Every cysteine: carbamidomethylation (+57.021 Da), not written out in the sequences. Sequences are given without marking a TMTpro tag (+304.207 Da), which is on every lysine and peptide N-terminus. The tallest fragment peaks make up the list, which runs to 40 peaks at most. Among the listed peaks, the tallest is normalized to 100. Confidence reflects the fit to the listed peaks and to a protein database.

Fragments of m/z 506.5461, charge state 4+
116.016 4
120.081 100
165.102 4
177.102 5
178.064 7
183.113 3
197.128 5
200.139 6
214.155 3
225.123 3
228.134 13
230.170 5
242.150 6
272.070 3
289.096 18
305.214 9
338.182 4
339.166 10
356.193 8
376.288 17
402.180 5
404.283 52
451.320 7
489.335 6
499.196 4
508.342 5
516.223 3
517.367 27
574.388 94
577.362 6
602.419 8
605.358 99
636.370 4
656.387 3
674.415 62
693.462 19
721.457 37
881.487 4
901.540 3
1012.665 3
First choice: VLGFCQLNLPS[-18.0106]GK [0.90]
Mods: dehydration on S11
Share of listed intensity explained: 74%
Cleavages seen: 10 of 12
Precursor neutral mass: 2022.155 Da
Order not shown by the fragments: Q6-L7, N8-L9
Annotated peaks:
116.016 4 unknown
120.081 100 immonium F
165.102 4 unknown
177.102 5 unknown
178.064 7 unknown
183.113 3 unknown
197.128 5 unknown
200.139 6 LN-CO internal
214.155 3 QL-CO internal
225.123 3 unknown
228.134 13 LN internal
230.170 5 unknown
242.150 6 QL internal
272.070 3 unknown
289.096 18 CQ internal
305.214 9 cleaved tag
338.182 4 unknown
339.166 10 unknown
356.193 8 QLN internal
376.288 17 a(1)+
402.180 5 CQL internal
404.283 52 b(1)+
451.320 7 y(1)+
489.335 6 unknown
499.196 4 unknown
508.342 5 y(2)+
516.223 3 CQLN internal
517.367 27 b(2)+
574.388 94 b(3)+
577.362 6 y(3)+
602.419 8 unknown
605.358 99 unknown
636.370 4 unknown
656.387 3 unknown
674.415 62 y(4)+
693.462 19 a(4)+
721.457 37 b(4)+
881.487 4 b(5)+
901.540 3 y(6)+
1012.665 3 unknown

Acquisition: In terms of species, the sample is from Rattus norvegicus. Recorded for this sample: material: hippocampus; time: young adult (8 weeks old at start); tmt mix: ethanol gavage and water gavage rats; fraction: 23. Proteins were proteolysed with trypsin. Acquired on Q Exactive HF.